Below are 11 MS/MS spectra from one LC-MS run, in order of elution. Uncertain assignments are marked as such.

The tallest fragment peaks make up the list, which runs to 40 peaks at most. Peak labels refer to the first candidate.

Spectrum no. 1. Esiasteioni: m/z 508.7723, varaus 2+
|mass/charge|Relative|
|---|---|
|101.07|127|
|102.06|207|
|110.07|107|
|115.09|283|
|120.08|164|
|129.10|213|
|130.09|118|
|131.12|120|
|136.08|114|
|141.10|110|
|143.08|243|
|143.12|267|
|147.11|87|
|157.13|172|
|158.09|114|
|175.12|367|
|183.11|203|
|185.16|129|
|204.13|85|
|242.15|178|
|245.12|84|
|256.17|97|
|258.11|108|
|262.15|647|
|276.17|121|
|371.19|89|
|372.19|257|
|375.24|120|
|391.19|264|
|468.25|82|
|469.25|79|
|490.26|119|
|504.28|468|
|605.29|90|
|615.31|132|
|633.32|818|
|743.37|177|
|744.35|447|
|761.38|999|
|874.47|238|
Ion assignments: 101.07 -> immonium Q, 102.06 -> immonium E, 115.09 -> a2, 143.08 -> b2, 158.09 -> y1-NH3, 175.12 -> y1, 242.15 -> internal IQ, 245.12 -> y2-NH3, 256.17 -> b3, 258.11 -> internal QE, 262.15 -> y2, 371.19 -> internal IQE, 372.19 -> y6-H2O++, 391.19 -> y3, 504.28 -> y4, 615.31 -> y5-H2O, 633.32 -> y5, 743.37 -> y6-H2O, 744.35 -> y6-NH3, 761.38 -> y6, 874.47 -> y7
Candidate: AAIQEIESR
Confidence: secure
Next best: -
Modifications: none
Molecular formula: C42H73N13O16
Calculated monoisotopic mass: 1015.5298 Da
Precursor error: +0.2 ppm
Bond coverage: 7 of 8
Observed mass: 1015.530 Da

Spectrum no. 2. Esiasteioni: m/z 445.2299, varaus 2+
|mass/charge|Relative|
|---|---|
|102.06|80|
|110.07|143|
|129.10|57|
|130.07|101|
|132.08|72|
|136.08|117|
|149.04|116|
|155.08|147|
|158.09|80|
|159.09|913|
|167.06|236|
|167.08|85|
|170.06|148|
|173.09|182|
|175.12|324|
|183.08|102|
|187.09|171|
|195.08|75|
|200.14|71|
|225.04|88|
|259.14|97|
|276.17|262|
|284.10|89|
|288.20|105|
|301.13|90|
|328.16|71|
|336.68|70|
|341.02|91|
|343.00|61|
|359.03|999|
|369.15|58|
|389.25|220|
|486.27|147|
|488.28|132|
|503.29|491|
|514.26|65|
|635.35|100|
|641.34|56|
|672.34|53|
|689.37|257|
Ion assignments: 102.06 -> a1, 158.09 -> y1-NH3, 159.09 -> immonium W, 173.09 -> a2, 175.12 -> y1, 183.08 -> b2-H2O, 259.14 -> y2-NH3, 276.17 -> y2, 301.13 -> internal WN, 336.68 -> y5-NH3++, 369.15 -> b3-H2O, 389.25 -> y3, 486.27 -> y4-NH3, 503.29 -> y4, 672.34 -> y5-NH3, 689.37 -> y5
Candidate: EAWNITR
Confidence: probable
Next best: -
Modifications: none
Molecular formula: C39H60N12O12
Calculated monoisotopic mass: 888.4454 Da
Precursor error: -0.1 ppm
Bond coverage: 5 of 6
Observed mass: 888.445 Da

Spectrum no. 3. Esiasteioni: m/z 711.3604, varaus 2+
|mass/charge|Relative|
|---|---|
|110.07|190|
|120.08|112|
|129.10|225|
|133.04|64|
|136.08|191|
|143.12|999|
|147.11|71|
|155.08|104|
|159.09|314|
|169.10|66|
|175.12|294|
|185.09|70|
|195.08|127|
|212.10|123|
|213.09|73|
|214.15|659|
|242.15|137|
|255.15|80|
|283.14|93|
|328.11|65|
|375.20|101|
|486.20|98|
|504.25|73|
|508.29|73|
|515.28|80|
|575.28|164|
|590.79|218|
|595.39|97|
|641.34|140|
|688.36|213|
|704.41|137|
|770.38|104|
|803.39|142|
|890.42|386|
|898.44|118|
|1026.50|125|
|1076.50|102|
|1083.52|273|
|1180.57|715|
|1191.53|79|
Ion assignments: no ion series assigned
Candidate: none found
Observed mass: 1420.706 Da

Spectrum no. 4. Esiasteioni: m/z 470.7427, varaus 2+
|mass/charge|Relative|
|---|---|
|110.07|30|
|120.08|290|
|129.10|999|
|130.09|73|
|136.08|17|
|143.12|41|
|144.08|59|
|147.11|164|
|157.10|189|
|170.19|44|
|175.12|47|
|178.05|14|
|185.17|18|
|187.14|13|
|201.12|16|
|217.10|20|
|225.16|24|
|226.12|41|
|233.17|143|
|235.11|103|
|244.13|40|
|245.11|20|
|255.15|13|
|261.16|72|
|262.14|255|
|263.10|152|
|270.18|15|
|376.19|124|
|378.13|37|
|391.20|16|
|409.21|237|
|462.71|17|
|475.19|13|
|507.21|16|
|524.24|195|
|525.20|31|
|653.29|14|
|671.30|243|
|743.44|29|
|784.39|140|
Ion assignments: 120.08 -> immonium F, 129.10 -> a2, 130.09 -> y1-NH3, 147.11 -> y1, 157.10 -> b2, 233.17 -> internal LF-CO, 235.11 -> internal FD-CO, 244.13 -> y2-H2O, 245.11 -> y2-NH3, 261.16 -> internal LF, 262.14 -> y2, 263.10 -> internal FD, 270.18 -> b3, 376.19 -> internal LFD, 378.13 -> internal DFD, 391.20 -> y3-H2O, 409.21 -> y3, 507.21 -> y4-NH3, 524.24 -> y4, 525.20 -> internal FDFD, 653.29 -> y5-H2O, 671.30 -> y5, 784.39 -> y6
Candidate: GVLFDFDK
Confidence: probable
Next best: -
Modifications: none
Molecular formula: C45H65N9O13
Calculated monoisotopic mass: 939.4702 Da
Precursor error: +0.7 ppm
Bond coverage: 6 of 7
Observed mass: 939.471 Da

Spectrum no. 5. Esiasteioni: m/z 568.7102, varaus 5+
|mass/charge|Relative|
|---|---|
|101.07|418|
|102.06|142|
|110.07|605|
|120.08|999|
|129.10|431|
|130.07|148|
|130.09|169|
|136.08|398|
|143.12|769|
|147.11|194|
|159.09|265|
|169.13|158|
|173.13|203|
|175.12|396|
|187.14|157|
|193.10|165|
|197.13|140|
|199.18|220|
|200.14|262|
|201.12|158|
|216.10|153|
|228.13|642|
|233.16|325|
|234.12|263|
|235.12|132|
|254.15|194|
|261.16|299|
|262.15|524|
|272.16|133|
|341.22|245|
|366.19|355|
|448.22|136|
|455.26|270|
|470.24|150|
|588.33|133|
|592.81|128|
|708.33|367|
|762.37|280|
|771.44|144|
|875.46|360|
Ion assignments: no ion series assigned
Candidate: no peptide assigned
Observed mass: 2838.515 Da

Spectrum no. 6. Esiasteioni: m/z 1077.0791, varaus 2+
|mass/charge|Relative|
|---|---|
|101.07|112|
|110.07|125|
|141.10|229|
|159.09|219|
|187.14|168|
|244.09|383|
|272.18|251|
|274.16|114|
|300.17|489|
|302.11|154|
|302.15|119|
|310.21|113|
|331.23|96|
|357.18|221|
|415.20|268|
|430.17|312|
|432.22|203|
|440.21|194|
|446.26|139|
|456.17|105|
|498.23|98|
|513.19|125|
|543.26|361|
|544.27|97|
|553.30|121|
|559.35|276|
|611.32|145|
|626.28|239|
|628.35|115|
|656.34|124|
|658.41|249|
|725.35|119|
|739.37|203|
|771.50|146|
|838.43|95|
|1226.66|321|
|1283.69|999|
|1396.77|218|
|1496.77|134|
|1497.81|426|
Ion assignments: no ion series assigned
Candidate: not identified
Observed mass: 2152.144 Da

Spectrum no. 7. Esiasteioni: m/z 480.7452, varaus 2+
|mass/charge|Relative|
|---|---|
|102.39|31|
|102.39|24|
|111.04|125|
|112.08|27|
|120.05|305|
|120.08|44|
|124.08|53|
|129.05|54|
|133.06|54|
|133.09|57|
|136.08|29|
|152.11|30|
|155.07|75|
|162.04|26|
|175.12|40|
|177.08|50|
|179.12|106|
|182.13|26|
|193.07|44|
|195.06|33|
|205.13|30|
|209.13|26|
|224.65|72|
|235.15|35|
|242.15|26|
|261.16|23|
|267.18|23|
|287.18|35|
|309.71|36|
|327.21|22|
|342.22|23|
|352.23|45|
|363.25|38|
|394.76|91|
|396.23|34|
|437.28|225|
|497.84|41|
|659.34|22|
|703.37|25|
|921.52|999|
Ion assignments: no ion series assigned
Candidate: no confident match
Observed mass: 959.476 Da

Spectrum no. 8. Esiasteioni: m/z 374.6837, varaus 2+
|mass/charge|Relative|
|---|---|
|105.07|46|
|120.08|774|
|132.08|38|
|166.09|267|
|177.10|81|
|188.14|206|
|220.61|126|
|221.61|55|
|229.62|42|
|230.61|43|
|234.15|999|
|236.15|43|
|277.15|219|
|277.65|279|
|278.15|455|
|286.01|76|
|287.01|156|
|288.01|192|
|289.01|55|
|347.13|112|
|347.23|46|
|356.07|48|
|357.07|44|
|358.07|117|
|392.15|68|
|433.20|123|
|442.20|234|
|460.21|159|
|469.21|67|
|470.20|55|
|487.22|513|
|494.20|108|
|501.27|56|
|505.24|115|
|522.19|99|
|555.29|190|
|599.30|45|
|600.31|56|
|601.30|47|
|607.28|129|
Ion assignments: no ion series assigned
Candidate: no peptide assigned
Observed mass: 747.353 Da

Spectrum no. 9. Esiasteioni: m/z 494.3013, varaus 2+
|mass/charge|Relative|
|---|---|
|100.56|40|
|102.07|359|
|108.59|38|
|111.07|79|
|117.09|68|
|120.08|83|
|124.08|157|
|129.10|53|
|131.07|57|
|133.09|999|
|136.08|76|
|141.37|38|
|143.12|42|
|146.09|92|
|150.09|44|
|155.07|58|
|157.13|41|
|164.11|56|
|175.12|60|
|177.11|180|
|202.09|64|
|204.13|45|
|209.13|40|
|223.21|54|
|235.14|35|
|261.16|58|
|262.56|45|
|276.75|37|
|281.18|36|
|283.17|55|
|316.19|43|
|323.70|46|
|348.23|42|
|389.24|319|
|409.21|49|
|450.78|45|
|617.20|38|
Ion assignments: no ion series assigned
Candidate: no reliable match
Observed mass: 986.588 Da

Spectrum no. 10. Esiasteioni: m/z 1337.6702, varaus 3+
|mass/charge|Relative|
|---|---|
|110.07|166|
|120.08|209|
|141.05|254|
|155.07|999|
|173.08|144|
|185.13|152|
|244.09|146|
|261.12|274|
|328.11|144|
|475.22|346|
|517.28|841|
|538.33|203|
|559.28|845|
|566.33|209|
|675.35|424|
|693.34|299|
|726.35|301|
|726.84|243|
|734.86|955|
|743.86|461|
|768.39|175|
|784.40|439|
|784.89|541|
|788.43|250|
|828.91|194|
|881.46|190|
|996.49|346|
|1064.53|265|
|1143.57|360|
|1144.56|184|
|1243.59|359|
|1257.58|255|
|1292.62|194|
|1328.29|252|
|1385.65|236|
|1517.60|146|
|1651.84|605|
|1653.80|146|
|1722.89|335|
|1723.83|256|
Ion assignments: no ion series assigned
Candidate: no peptide assigned
Observed mass: 4009.989 Da

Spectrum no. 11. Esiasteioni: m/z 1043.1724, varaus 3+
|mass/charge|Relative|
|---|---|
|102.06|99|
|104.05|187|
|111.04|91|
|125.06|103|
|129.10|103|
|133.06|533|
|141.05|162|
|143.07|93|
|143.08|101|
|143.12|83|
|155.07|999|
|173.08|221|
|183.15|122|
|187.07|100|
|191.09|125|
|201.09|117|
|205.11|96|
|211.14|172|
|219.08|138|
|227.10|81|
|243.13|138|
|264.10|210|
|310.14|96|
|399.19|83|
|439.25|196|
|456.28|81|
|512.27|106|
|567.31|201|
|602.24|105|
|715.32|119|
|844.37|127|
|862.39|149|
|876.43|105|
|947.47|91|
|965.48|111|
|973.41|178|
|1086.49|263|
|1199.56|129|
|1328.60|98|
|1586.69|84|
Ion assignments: 102.06 -> immonium E, 104.05 -> immonium M, 133.06 -> y1, 227.10 -> b2-NH3, 264.10 -> y2, 399.19 -> internal PETA, 439.25 -> internal PLLD, 512.27 -> internal PETAL, 602.24 -> b5, 715.32 -> b6, 844.37 -> b7, 862.39 -> y8, 973.41 -> b8, 1086.49 -> b9, 1199.56 -> b10, 1328.60 -> b11
Candidate: DKQDDIEELLEAEGIPLLDEPETALSMN
Confidence: probable
Next best: -
Modifications: none
Molecular formula: C133H215N31O53S
Calculated monoisotopic mass: 3126.4802 Da
Precursor error: +4.8 ppm
Bond coverage: 10 of 27
Observed mass: 3126.495 Da

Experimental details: This one is from Methylomonas sp. Sample conditions: strain: DH-1; material: cells; medium: nitrate mineral salts medium with 20% methane. The proteins underwent trypsin digestion. For these measurements the instrument was Q Exactive Plus and fragmentation was done by HCD.